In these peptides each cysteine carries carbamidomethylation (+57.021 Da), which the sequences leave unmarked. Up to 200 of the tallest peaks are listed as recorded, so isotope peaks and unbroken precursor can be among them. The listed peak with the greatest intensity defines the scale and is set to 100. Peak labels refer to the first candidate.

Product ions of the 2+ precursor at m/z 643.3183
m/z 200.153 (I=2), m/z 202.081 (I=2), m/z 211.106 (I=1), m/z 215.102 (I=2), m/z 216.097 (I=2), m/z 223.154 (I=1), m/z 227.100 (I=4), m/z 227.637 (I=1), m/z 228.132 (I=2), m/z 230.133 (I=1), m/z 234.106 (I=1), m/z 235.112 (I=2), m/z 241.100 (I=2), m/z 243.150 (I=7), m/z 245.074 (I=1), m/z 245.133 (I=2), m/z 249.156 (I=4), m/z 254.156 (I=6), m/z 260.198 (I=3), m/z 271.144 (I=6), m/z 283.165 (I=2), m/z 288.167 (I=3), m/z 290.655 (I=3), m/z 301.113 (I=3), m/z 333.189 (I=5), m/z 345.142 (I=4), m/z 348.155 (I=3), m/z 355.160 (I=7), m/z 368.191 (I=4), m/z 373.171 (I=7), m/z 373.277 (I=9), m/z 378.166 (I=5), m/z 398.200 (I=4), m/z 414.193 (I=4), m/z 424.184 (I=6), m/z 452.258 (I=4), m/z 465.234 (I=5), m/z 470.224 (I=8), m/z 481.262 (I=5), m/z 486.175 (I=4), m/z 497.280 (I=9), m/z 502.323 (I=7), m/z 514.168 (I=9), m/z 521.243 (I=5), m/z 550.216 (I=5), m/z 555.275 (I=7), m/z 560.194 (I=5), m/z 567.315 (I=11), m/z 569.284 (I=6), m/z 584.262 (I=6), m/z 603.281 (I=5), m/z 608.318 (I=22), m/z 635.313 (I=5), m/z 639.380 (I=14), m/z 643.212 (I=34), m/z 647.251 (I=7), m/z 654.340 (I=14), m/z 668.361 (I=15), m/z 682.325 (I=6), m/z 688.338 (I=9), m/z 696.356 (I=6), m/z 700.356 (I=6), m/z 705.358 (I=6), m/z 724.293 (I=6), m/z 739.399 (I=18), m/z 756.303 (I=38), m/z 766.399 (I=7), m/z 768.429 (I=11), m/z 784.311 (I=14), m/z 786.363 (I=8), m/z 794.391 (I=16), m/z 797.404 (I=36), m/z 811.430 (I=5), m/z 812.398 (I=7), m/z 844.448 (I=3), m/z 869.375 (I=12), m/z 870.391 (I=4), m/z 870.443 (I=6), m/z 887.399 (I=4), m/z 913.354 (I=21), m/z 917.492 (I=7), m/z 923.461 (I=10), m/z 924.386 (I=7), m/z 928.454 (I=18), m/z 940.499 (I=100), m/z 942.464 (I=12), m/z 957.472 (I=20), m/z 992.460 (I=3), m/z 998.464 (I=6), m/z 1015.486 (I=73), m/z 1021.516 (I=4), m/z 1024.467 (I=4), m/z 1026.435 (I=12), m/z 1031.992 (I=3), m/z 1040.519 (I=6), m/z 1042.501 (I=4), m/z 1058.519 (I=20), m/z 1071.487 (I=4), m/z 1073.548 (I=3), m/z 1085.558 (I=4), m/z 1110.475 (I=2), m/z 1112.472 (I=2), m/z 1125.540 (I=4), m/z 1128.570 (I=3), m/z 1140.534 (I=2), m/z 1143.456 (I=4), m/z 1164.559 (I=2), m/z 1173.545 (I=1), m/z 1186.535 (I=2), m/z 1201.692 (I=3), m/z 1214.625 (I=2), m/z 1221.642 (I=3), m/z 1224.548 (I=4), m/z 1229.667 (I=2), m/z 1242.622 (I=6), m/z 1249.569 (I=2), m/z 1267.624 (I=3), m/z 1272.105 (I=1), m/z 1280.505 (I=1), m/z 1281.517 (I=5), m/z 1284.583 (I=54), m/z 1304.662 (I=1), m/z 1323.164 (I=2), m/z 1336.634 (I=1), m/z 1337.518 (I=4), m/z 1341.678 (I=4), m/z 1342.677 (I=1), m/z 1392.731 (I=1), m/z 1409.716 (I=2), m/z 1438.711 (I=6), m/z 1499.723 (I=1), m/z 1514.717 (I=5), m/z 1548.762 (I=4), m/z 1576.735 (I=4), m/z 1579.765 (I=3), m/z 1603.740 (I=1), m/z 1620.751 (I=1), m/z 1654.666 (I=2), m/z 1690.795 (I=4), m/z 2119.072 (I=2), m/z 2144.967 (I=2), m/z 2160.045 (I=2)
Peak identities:
260.198 → y2+ +LK
373.277 → y3+ +L
502.323 → y4+ +E
639.380 → y5+ +H
768.429 → y6+ +E
928.454 → y7+ +C
1015.486 → y8+ +S
1128.570 → y9+ +L
271.144 → b2+ +(+26.02)-ML
647.251 → b5+ +SCE
784.311 → b6+ +H
913.354 → b7+ +E
1026.435 → b8+ +L
998.464 → y8-NH3+
243.150 → a2+
514.168 → int SCEH
First choice: (+26.02)-MLSCEHELLK
Certainty: favoured, 70%
Runners-up: another sequence or form - outside chance, 30%

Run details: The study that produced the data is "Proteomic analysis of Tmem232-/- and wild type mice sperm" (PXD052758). The specimen is from Mus musculus. Recorded for this sample: material: sperm from caudal epididymis; time: 8 weeks old; multiplexed genotypes: Tmem232 knockout and wild type. Enzyme used for proteolysis: trypsin. Analysis was carried out on timsTOF Pro. The software merged each recognised isotope cluster into one peak at charge 1.